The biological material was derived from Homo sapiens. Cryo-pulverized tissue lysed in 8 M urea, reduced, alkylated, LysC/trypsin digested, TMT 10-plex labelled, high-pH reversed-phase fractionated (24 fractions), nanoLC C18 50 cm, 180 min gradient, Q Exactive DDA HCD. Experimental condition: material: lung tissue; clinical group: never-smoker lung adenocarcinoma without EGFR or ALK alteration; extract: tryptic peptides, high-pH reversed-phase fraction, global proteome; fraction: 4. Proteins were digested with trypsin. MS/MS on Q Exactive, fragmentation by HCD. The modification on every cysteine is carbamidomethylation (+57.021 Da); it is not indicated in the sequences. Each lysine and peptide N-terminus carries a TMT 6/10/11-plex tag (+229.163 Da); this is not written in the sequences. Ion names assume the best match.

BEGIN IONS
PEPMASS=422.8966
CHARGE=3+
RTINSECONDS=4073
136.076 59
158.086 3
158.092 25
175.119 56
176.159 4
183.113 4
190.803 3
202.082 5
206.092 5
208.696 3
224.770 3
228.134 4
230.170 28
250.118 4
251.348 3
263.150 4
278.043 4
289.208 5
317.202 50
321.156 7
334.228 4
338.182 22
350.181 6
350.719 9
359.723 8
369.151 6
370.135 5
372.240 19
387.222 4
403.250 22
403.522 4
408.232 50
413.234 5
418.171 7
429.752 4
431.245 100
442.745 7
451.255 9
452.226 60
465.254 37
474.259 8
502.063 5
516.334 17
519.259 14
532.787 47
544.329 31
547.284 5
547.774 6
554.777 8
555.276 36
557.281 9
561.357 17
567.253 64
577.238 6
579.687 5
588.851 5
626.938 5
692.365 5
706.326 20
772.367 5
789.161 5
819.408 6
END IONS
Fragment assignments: 175.119: y1+, 338.182: y2+, 452.226: y3+, 567.253: y4+, 317.202: b1+, 431.245: b2+, 544.329: b3+, 350.719: b4++, 408.232: b5++, 465.254: b6++, 158.092: y1-NH3+, 321.156: y2-NH3+, 706.326: y5-NH3+, 819.408: y6-NH3+, 413.234: b2-H2O+, 289.208: a1+, 403.250: a2+, 516.334: a3+, 228.134: internal NL, 136.076: imm Y, 230.170: whole tag
Assignment: SNLRDNYR, 0.99
Monoisotopic mass: 1265.6679 Da; Error: +0.0 ppm; Intensity explained: 68%; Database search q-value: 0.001; Organism: Homo sapiens; Order taken from the database: none